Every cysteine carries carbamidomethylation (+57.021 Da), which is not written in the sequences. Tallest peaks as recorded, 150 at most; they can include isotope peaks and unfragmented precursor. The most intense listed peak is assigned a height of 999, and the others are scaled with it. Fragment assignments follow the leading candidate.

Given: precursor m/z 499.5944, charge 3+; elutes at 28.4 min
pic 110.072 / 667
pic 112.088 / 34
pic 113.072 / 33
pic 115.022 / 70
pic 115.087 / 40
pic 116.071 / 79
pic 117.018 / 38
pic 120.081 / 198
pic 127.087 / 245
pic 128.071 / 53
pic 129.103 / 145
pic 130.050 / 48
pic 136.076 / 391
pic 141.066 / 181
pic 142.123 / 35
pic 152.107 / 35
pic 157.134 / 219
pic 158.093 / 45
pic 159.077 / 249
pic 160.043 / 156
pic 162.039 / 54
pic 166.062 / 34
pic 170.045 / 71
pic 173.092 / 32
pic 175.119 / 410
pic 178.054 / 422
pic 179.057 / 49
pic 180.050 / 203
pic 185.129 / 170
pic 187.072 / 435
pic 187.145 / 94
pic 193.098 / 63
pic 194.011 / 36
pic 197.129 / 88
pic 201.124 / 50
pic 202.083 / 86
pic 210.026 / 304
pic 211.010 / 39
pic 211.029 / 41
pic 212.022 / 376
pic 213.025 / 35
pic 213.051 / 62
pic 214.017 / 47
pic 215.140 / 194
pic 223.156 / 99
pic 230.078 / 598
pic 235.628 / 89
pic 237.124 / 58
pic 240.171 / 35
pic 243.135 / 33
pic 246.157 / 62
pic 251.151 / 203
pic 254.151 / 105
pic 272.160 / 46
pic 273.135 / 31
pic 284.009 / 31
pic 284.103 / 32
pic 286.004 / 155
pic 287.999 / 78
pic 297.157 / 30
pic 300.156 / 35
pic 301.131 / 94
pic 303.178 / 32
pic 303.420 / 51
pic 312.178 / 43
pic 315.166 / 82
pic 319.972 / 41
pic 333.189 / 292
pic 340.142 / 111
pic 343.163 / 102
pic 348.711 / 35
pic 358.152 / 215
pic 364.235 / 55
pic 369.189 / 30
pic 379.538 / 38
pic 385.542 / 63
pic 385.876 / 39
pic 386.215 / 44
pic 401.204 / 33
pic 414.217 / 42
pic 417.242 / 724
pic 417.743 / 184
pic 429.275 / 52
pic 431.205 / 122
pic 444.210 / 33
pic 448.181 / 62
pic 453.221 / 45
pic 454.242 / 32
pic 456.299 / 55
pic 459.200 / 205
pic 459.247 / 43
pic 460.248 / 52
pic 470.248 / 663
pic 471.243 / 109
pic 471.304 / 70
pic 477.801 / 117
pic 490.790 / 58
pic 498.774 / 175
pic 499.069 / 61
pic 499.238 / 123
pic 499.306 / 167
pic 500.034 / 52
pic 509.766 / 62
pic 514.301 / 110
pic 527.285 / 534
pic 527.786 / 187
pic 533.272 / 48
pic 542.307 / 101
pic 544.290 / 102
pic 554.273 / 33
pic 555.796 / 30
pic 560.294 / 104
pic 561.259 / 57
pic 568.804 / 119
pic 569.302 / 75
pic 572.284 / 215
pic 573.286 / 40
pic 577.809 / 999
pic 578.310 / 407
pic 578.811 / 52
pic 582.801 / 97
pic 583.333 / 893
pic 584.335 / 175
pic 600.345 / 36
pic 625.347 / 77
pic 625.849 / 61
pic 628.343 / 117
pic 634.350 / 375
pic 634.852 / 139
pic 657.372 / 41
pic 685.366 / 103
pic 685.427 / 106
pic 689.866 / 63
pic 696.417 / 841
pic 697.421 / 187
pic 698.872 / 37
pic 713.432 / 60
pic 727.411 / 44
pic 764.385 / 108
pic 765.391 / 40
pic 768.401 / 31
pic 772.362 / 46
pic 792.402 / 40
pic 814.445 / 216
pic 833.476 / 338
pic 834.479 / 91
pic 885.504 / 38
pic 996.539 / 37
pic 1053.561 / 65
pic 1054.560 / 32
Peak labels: H immonium at 110.07, R-NH3 immonium at 112.09, Y immonium at 136.08, int. TG-H2O at 141.07, y1-NH3+ at 158.09, int. TG at 159.08, y1+ at 175.12, int. LT-CO at 187.15, int. LT-H2O at 197.13, a2+ at 202.08, int. LT at 215.14, int. HL-CO at 223.16, b2+ at 230.08, y4++ at 235.63, int. EL at 243.14, y2+ at 246.16, int. HL at 251.15, int. LTG-H2O at 254.15, int. LTG at 272.16, int. YH-CO at 273.14, int. YH at 301.13, a3+ at 315.17, y3+ at 333.19, b3+ at 343.16, y6++ at 348.71, int. GYH at 358.15, int. HLI at 364.24, y10+++ at 385.54, y10+++ M+1 at 385.88, int. ELTG at 401.20, int. YHL at 414.22, y7++ at 417.24, y7++ M+1 at 417.74, b4+ at 444.21, y4-NH3+ at 453.22, int. TGYH at 459.20, y4+ at 470.25, y9++ at 527.29, y9++ M+1 at 527.79, y10-H2O++ at 568.80, y10-H2O++ M+1 at 569.30, y10++ at 577.81, y10++ M+1 at 578.31, y10++ M+2 at 578.81, b10++ at 582.80, y5+ at 583.33, y5+ M+1 at 584.34, y11-H2O++ at 625.35, y11-H2O++ M+1 at 625.85, y11++ at 634.35, y11++ M+1 at 634.85, y12-H2O++ at 689.87, y6+ at 696.42, y6+ M+1 at 697.42, y12++ at 698.87, y7+ at 833.48, y7+ M+1 at 834.48, y8+ at 996.54, y9+ at 1053.56, y9+ M+1 at 1054.56
Match: [Carbamyl]-GELTGYHLIHSAR, probability 80%

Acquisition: Sample: Candidatus Nitrospira inopinata. Proteins were cut into peptides with trypsin. How were the spectra acquired? On Q Exactive HF, using HCD.